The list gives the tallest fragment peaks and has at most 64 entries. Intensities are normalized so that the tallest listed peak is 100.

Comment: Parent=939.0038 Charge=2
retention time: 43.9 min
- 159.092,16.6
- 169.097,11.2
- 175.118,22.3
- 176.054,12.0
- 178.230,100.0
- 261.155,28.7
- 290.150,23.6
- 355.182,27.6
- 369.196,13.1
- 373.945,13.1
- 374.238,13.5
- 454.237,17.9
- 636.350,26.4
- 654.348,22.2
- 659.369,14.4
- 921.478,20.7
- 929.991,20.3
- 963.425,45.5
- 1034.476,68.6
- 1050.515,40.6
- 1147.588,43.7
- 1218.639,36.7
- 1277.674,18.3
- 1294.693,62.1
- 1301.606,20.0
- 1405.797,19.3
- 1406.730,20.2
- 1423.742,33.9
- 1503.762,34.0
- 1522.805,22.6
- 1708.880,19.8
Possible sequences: {"APWVEPLRGPN(deam)GLDLNK": "90%"}
Formula: C85H133N23O25
Theoretical neutral mass: 1875.9843 Da
Precursor mass error: +4.7 ppm
Intensity explained: 45%
Backbone bonds with an ion: 7 of 16
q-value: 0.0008
Order taken from the database: A1-P2, P6-N11, G12-D14, N16-K17
Annotated peaks:
* 159.092 = Imm-W
* 169.097 = b2
* 261.155 = y2
* 355.182 = b3
* 374.238 = y3
* 454.237 = b4
* 659.369 = y6
* 929.991 = precursor-H2O^2
* 1218.639 = b11
* 1277.674 = y12-NH3
* 1294.693 = y12
* 1406.730 = y13-NH3
* 1423.742 = y13
* 1503.762 = b14
* 1522.805 = y14
* 1708.880 = y15

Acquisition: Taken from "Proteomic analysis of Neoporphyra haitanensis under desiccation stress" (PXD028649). Taxonomy: Pyropia haitanensis. Sample conditions: material: thalli; treatment: hydrated (control). Enzymatic digestion was performed using trypsin. Mass spectrometer Orbitrap Fusion Lumos, fragmentation HCD.